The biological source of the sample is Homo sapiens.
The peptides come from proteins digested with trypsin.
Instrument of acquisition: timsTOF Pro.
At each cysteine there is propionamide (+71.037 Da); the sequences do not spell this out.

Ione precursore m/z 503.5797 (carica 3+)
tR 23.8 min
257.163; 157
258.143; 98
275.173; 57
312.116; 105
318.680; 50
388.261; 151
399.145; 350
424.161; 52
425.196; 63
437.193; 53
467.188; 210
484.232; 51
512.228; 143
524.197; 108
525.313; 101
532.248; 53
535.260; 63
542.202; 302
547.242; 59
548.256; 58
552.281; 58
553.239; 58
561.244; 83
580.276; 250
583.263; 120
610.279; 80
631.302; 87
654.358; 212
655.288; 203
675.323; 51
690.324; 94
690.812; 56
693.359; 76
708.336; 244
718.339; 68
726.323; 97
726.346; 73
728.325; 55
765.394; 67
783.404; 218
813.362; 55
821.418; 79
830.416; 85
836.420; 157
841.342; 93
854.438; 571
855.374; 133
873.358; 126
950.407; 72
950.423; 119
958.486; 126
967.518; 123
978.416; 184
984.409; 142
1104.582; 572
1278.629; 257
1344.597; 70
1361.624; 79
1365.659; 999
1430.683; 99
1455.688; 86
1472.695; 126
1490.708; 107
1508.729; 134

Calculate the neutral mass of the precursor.
1507.717 Da, found by subtracting 1.00728 from the m/z and multiplying the difference by 3.

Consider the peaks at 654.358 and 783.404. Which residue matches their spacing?
Gap of 129.046 observed, consistent with residue mass 129.043 for glutamate (E).

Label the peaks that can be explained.
275.173 is y2 | 388.261 is y3 | 525.313 is y4 | 654.358 is y5 | 783.404 is y6 | 854.438 is y7 | 967.518 is y8 | 1104.582 is y9 | 1278.629 is y10 | 1365.659 is y11 | 542.202 is b4 | 655.288 is b5 | 726.323 is b6 | 855.374 is b7 | 984.409 is b8 | 561.244 is b9++ | 257.163 is y2-H2O | 258.143 is y2-NH3 | 318.680 is y5-H2O++ | 765.394 is y6-H2O | 836.420 is y7-H2O | 631.302 is y10-NH3++ | 524.197 is b4-H2O | 1344.597 is b11-H2O | 399.145 is internal SCH | 425.196 is internal CHI | 467.188 is internal AEEH | 512.228 is internal SCHI

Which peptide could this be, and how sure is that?
[+42.0106]-TSCHIAEEHIQK (confidence 0.99)

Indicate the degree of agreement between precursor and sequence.
Referenced to the computed m/z of 503.5769, the error is +5.5 ppm.